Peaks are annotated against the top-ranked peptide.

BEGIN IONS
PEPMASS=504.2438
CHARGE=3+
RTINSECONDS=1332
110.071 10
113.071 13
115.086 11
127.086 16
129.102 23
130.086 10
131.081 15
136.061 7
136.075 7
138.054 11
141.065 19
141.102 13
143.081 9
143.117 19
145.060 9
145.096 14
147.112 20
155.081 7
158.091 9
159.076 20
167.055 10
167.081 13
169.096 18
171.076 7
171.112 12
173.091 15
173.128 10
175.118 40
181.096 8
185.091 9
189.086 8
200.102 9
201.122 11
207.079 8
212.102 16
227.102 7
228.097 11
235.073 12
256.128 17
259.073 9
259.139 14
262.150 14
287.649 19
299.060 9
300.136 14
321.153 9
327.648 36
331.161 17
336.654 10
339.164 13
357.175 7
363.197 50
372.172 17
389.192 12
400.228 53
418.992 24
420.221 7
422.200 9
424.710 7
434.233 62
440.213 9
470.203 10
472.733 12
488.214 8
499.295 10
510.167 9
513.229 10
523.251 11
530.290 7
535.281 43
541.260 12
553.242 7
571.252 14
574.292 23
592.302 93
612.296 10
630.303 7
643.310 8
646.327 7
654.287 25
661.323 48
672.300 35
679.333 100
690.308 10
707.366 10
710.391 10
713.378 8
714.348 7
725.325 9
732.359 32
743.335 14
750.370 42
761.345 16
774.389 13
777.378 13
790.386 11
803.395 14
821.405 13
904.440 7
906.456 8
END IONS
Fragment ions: 175.118 is y1 +R; 262.150 is y2 +S; 363.197 is y3 +T; 434.233 is y4 +A; 535.281 is y5 +T; 592.302 is y6 +G; 679.333 is y7 +S; 750.370 is y8 +A; 821.405 is y9 +A; 300.136 is b3 +MPA; 488.214 is b5 +ST; 690.308 is b7 +TT; 761.345 is b8 +A; 158.091 is y1-NH3; 259.139 is y5-H2O 2+; 574.292 is y6-H2O; 287.649 is y6-H2O 2+; 661.323 is y7-H2O; 331.161 is y7-H2O 2+; 732.359 is y8-H2O; 803.395 is y9-H2O; 904.440 is y10-H2O; 470.203 is b5-H2O; 571.252 is b6-H2O; 672.300 is b7-H2O; 743.335 is b8-H2O; 115.086 is int. AA-CO; 131.081 is int. AS-CO; 141.065 is int. AS-H2O; 141.102 is int. PA-CO; 143.081 is int. AA; 145.060 is int. SG; 145.096 is int. TA-CO; 155.081 is int. TA-H2O; 159.076 is int. AS; 169.096 is int. PA; 171.076 is int. ST-H2O; 173.091 is int. TA; 189.086 is int. ST; 256.128 is int. PAS; 357.175 is int. PAST
First choice: MPASTTTAASGTATSR, 99%
Chemical formula: C59H103N19O25S
Theoretical neutral mass: 1509.7093 Da
Error: +0.2 ppm
Cleavages seen: 11 of 15
Taxon: Sparus aurata

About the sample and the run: The sample originates from Sparus aurata. The sample: material: skin mucus; treatment: hypoxia. The protease here was trypsin. For these measurements the instrument was Q Exactive.